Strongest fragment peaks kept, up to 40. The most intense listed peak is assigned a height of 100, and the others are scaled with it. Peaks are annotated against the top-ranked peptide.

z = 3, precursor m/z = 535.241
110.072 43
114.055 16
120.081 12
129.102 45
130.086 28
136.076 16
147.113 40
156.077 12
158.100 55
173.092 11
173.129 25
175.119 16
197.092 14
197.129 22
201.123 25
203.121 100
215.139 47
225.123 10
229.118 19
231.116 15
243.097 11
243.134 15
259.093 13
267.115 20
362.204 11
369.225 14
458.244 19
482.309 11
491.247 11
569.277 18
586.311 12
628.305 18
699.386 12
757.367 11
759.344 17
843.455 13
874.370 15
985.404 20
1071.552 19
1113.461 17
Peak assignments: 147.11 y1; 362.20 y3; 491.25 y4; 628.31 y5; 759.34 y6; 874.37 y7; 231.12 b2; 1113.46 b9; 129.10 y1-H2O; 130.09 y1-NH3; 173.09 y3-NH3(2+); 985.40 y8-NH3; 203.12 a2; 110.07 Imm-H
Assignment: MVELEQDMHENTK
ID confidence: near certain
Alternatives: none
Backbone bonds with an ion: 7 of 12
Neutral mass: 1602.701 Da
Cleavage: one end was not made by the enzyme
Residues the ladder does not order: M1-V2, E3-Q6, N11-T12

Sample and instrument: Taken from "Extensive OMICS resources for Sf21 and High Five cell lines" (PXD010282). The study's record names Spodoptera frugiperda and Trichoplusia ni. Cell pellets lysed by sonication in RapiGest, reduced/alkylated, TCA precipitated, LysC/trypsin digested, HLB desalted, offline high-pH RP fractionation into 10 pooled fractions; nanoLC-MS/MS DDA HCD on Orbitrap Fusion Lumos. Recorded for this sample: strain: Sf21; material: cells; extract: tryptic peptides, high pH reversed-phase prefractionated; method: MaxQuant Andromeda peak list, HCD FTMS. Digestion enzyme: trypsin. Note that fragments of known charge are reported as if singly charged.